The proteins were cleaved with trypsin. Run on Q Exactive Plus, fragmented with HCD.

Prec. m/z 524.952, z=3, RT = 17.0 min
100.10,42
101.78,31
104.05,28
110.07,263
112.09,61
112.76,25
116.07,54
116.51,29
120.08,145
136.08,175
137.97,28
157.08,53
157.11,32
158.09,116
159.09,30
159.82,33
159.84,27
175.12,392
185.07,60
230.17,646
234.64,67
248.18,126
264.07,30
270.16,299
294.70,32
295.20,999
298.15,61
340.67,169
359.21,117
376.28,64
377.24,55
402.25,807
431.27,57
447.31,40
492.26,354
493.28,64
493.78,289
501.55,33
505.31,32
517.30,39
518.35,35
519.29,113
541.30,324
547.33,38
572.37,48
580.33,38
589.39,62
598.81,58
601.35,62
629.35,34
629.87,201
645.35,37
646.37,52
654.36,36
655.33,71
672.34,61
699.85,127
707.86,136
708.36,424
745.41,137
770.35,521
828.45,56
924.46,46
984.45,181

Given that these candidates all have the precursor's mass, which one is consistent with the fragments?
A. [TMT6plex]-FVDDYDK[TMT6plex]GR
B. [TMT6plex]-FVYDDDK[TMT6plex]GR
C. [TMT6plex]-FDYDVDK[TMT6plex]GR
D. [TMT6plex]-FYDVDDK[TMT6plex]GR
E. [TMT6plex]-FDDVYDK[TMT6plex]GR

The answer is C. The matched b and y ions number 6 for A, 6 for B, 11 for C, 7 for D and 8 for E.

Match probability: 99%
Ions assigned: 295.20 y3++, 402.25 y5++, 230.17 cleaved tag, 770.35 b4, 175.12 y1, 492.26 b2, 541.30 y7++, 984.45 b6, 136.08 immonium Y, 120.08 immonium F, 158.09 y1-NH3, 655.33 b3, 589.39 y3, 112.09 immonium R-NH3, 598.81 y8++, 377.24 b1, 572.37 y3-NH3, 157.11 y1-H2O